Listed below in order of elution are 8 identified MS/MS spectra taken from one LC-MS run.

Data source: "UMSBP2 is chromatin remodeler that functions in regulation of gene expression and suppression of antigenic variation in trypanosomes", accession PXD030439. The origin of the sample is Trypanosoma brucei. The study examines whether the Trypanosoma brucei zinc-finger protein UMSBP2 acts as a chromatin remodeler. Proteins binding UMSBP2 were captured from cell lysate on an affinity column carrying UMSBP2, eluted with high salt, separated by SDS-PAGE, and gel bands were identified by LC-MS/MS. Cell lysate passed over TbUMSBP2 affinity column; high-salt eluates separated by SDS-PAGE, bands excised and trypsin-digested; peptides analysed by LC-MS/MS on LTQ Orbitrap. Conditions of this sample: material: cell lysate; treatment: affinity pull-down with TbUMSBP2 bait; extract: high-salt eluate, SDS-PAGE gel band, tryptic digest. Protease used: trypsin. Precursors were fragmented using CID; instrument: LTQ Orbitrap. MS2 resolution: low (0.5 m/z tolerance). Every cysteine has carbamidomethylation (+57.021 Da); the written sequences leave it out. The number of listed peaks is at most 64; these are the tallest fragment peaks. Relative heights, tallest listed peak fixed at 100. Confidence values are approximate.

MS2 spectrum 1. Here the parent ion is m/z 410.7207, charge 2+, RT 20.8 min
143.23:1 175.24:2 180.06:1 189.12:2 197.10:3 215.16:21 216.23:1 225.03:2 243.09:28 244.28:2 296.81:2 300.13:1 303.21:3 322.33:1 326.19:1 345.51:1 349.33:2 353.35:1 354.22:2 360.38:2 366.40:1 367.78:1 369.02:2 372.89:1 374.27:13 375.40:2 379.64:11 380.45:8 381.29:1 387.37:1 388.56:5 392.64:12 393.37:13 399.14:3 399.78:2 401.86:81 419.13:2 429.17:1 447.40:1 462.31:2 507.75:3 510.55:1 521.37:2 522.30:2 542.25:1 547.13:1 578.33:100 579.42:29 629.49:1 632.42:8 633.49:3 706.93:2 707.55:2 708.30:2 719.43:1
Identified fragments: 303.21 [y2+], 374.27 [y3+], 521.37 [y4+], 578.33 [y5+], 354.22 [y6++], 243.09 [b2+], 215.16 [a2+], 401.86 [precursor-H2O++], 375.40 [y3+ isotope], 579.42 [y5+ isotope]
Interpretation: LEGFAQR - firm
Modifications: none; Bond coverage: 5 of 6; Protein match: DUF4201 domain-containing protein (Tb11.02.0210, Q386P9); Taxon: Trypanosoma brucei; Observed mass: 819.427 Da; Order not fixed by the main ion series: Q6-R7

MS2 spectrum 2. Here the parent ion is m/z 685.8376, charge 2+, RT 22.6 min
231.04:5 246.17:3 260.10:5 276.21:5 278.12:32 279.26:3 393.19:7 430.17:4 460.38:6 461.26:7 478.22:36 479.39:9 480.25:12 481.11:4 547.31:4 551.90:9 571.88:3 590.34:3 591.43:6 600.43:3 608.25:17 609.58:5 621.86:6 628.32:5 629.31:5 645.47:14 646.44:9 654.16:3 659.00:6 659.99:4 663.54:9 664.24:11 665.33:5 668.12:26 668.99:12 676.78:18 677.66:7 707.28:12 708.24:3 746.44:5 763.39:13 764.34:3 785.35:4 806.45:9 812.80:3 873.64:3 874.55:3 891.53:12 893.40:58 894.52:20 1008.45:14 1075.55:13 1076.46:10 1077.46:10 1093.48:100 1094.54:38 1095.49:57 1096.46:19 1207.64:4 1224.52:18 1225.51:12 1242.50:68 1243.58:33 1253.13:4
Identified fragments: 278.12 [y2+], 393.19 [y3+], 480.25 [y4+], 608.25 [y5+], 707.28 [y6+], 806.45 [y7+], 893.40 [y8+], 1008.45 [y9+], 1095.49 [y10+], 1242.50 [y11+], 621.86 [y11++], 276.21 [b2+], 478.22 [b4+], 664.24 [b6+], 763.39 [b7+], 891.53 [b8+], 1093.48 [b10+], 1224.52 [b11+], 260.10 [y2-H2O+], 461.26 [b4-NH3+], 746.44 [b7-NH3+], 1075.55 [b10-H2O+], 1207.64 [b11-NH3+], 676.78 [precursor-H2O++], 479.39 [b4+ isotope], 481.11 [y4+ isotope], 665.33 [b6+ isotope], 708.24 [y6+ isotope], 764.34 [b7+ isotope], 894.52 [y8+ isotope], 1094.54 [b10+ isotope], 1096.46 [y10+ isotope], 1243.58 [y11+ isotope]
Interpretation: KFSDSVVQSDMK - firm
Modifications: none; Bond coverage: 11 of 11; Observed mass: 1369.661 Da; Order not fixed by the main ion series: none

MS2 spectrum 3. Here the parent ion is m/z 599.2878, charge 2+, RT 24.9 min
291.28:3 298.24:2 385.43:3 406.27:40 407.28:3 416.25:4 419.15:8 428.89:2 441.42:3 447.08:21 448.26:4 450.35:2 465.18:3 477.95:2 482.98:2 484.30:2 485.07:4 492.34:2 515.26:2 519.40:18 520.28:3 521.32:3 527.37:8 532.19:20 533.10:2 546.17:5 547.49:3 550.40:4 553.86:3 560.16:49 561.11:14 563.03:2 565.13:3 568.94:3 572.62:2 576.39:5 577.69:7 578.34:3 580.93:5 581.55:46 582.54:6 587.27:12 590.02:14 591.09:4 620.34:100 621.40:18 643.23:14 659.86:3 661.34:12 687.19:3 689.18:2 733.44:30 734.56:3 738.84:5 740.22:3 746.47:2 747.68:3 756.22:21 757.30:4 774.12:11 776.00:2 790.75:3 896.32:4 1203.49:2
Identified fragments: 291.28 [y3+], 406.27 [y4+], 519.40 [y5+], 620.34 [y6+], 733.44 [y7+], 465.18 [b4+], 578.34 [b5+], 447.08 [b4-H2O+], 560.16 [b5-H2O+], 661.34 [b6-H2O+], 407.28 [y4+ isotope], 448.26 [b4-H2O+ isotope], 520.28 [y5+ isotope], 561.11 [b5-H2O+ isotope], 621.40 [y6+ isotope], 734.56 [y7+ isotope]
Interpretation: EGDYITIDGSK - firm
Modifications: none; Bond coverage: 5 of 10; Protein match: Pyruvate, phosphate dikinase (Tb11.02.4150, Q385E1); Taxon: Trypanosoma brucei; Observed mass: 1196.561 Da; Order not fixed by the main ion series: E1-Y4, G9-K11

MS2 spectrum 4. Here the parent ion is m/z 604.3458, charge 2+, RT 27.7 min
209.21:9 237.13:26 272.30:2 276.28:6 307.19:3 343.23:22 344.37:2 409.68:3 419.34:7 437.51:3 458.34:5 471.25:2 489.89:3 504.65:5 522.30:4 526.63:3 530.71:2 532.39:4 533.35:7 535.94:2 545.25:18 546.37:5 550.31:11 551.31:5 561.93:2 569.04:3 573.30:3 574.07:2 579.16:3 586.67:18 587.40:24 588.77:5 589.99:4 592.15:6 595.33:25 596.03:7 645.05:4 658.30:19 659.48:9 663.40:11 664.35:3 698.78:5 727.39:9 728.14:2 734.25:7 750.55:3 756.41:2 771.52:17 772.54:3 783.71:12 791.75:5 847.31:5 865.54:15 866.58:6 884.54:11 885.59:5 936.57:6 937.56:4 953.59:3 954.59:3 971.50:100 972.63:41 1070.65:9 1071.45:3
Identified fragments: 272.30 [y2+], 343.23 [y3+], 458.34 [y4+], 545.25 [y5+], 658.30 [y6+], 771.52 [y7+], 884.54 [y8+], 971.50 [y9+], 1070.65 [y10+], 237.13 [b2+], 550.31 [b5+], 663.40 [b6+], 750.55 [b7+], 865.54 [b8+], 936.57 [b9+], 953.59 [y9-H2O+], 419.34 [b4-H2O+], 532.39 [b5-H2O+], 209.21 [a2+], 522.30 [a5+], 595.33 [precursor-H2O++], 546.37 [y5+ isotope], 551.31 [b5+ isotope], 659.48 [y6+ isotope], 664.35 [b6+ isotope], 772.54 [y7+ isotope], 885.59 [y8+ isotope], 937.56 [b9+ isotope], 972.63 [y9+ isotope], 1071.45 [y10+ isotope]
Interpretation: HVSLLLSDAPR - firm
Modifications: none; Bond coverage: 9 of 10; Protein match: Paraflagellar rod component (Tb08.30K1.530, Q57TU7); Taxon: Trypanosoma brucei; Observed mass: 1206.677 Da; Order not fixed by the main ion series: P10-R11

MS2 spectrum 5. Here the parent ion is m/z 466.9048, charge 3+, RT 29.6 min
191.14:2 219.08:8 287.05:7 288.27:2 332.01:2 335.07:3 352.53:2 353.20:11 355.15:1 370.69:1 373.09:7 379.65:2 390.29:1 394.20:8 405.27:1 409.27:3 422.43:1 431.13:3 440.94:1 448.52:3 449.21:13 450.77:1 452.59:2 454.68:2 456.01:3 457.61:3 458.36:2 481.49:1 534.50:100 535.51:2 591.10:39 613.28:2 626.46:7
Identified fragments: 534.50 [y9++], 591.10 [y10++], 394.20 [y10+++], 626.46 [y11++], 219.08 [b2+], 287.05 [y2-NH3+], 191.14 [a2+]
Interpretation: FAIPNVCVGHER - firm
Modifications: only the fixed ones; Bond coverage: 3 of 11; Protein match: Histone chaperone RTT106/FACT complex subunit SPT16-like middle domain-containing protein (Tb10.61.2370, Q388G3); Taxon: Trypanosoma brucei; Observed mass: 1397.693 Da; Order not fixed by the main ion series: P4-R12

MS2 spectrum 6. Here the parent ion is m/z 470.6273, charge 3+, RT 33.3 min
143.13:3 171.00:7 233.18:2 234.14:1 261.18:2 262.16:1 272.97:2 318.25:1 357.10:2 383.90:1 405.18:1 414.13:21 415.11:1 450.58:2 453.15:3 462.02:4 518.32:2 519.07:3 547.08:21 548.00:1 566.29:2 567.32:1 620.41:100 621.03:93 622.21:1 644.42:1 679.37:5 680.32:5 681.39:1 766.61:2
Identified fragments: 462.02 [y8++], 518.32 [y9++], 547.08 [y10++], 620.41 [y11++], 414.13 [y11+++], 171.00 [b2+], 143.13 [a2+]
Interpretation: AVFGLRPLIAPQK - good
Modifications: none; Bond coverage: 4 of 12; Protein match: glycine--tRNA ligase (Tb11.01.1400, Q383W5); Taxon: Trypanosoma brucei; Observed mass: 1408.860 Da; Order not fixed by the main ion series: A1-V2, R6-K13

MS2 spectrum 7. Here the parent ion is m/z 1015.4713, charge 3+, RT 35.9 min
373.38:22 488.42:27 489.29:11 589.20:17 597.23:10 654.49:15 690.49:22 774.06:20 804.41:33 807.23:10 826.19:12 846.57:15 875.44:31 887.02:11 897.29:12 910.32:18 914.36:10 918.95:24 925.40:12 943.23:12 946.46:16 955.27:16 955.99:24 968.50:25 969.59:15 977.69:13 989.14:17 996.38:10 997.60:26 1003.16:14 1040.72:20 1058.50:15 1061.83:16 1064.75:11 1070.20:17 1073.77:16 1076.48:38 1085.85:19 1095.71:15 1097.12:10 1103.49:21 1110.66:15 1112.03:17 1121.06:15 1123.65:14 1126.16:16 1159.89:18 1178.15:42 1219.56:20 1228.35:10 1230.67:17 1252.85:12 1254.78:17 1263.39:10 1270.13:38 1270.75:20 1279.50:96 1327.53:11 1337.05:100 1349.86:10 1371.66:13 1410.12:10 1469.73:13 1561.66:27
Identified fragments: 373.38 [y3+], 488.42 [y4+], 690.49 [y6+], 804.41 [y7+], 875.44 [y8+], 946.46 [y9+], 1371.66 [y12+], 887.02 [b18++], 968.50 [b19++], 1085.85 [b21++], 1121.06 [b22++], 1178.15 [b23++], 1279.50 [b25++], 1337.05 [b26++], 1076.48 [b21-H2O++], 1270.13 [b25-H2O++], 489.29 [y4+ isotope]
Interpretation: AHADTGVESSGTGLNEFVYYAANTTDPTR - good
Modifications: none; Bond coverage: 9 of 28; Protein match: Flagellar radial spoke protein-like, putative (Tb03.28C22.890, Q57WA5); Taxon: Trypanosoma brucei; Observed mass: 3043.392 Da; Order not fixed by the main ion series: A1-F17, P27-R29

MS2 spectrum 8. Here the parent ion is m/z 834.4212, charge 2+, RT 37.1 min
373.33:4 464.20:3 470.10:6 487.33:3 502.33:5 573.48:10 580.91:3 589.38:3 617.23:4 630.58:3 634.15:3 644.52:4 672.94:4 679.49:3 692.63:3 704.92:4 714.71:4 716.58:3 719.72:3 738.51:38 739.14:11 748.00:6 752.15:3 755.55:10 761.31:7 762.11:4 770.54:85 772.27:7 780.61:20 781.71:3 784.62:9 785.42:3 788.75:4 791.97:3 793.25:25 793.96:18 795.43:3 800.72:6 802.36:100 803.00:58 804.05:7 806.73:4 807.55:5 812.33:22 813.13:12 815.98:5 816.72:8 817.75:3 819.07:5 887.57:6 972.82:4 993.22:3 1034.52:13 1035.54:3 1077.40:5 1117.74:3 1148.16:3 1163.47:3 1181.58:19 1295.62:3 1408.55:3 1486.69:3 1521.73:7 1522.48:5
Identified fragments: 373.33 [y3+], 502.33 [y4+], 573.48 [y5+], 644.52 [y6+], 887.57 [y8+], 1034.52 [y9+], 1181.58 [y10+], 755.55 [y13++], 487.33 [b5+], 1295.62 [b12+], 1408.55 [b13+], 1521.73 [b14+], 617.23 [b6-NH3+], 1077.40 [b10-H2O+], 1035.54 [y9+ isotope]
Interpretation: SATNLFM[Oxidation]DQAAELLK - good
Modifications: oxidation on M7; Bond coverage: 10 of 14; Protein match: RNA helicase (Tb05.45E22.770, Q57Z07); Taxon: Trypanosoma brucei; Observed mass: 1666.828 Da; Order not fixed by the main ion series: S1-A2, T3-L5, D8-Q9